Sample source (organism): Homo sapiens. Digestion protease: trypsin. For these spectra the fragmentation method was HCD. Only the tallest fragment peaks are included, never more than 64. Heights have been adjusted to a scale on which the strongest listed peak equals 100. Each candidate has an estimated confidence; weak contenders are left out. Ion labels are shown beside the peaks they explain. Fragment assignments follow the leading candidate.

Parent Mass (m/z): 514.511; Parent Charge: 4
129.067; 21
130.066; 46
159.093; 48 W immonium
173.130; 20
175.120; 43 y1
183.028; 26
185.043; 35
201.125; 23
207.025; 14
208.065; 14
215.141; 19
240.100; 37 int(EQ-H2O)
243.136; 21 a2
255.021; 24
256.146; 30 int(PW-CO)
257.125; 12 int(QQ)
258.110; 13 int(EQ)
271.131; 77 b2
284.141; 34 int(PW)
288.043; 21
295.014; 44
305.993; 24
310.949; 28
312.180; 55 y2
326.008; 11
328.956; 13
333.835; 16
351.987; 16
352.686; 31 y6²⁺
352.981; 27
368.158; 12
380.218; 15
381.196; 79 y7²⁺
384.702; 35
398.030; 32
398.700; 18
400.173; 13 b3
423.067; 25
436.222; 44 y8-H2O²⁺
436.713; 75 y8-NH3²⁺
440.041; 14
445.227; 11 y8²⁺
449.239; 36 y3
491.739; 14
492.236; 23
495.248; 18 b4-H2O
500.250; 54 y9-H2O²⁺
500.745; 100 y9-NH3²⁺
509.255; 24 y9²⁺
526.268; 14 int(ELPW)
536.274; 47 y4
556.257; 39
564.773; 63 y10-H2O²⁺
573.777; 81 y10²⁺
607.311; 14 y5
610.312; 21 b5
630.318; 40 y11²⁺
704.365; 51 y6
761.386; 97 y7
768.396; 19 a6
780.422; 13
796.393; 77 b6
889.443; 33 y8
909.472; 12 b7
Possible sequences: {"[+42.0106]-DLELPWLEQQGPASHHR": "99%"}
Chemical formula: C91H135N27O28
Calculated monoisotopic mass: 2053.9970 Da
Bond coverage: 14 of 16
Protein: Gastrin (GAST, P01350)
Location: 41-57
Protein's organism: Homo sapiens
Measured neutral mass: 2054.015 Da